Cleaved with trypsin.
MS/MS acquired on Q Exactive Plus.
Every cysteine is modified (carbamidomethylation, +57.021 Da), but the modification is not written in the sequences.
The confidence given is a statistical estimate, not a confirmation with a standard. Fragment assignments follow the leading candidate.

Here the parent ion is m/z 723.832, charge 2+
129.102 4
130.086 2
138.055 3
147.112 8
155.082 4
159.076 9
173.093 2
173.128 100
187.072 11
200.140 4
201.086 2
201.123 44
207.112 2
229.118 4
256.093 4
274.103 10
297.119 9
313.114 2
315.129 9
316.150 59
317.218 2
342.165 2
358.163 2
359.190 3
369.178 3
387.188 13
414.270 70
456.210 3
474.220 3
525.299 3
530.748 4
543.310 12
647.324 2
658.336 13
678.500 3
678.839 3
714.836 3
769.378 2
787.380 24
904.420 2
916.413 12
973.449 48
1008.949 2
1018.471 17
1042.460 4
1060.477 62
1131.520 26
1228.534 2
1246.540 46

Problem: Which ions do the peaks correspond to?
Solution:
147.11	y(1)
317.22	y(3)
414.27	y(4)
543.31	y(5)
658.34	y(6)
787.38	y(7)
916.41	y(8)
973.45	y(9)
1060.48	y(10)
530.75	y(10) 2+
1131.52	y(11)
1246.54	y(12)
201.12	b(2)
316.15	b(3)
387.19	b(4)
474.22	b(5)
129.10	y(1)-H2O
130.09	y(1)-NH3
525.30	y(5)-H2O
769.38	y(7)-H2O
1042.46	y(10)-H2O
1228.53	y(12)-H2O
369.18	b(4)-H2O
456.21	b(5)-H2O
173.13	a(2)
359.19	a(4)
714.84	p-H2O 2+
155.08	int. PG
159.08	int. AS
187.07	int. DA
229.12	int. LD
256.09	int. DAS-H2O
274.10	int. DAS

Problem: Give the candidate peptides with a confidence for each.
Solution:
1) SLDASGEEDEPGIK, 99%

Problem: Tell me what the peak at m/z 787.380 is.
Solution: That peak, m/z 787.380, is y(7): the last 7 residues (EDEPGIK), charge 1+.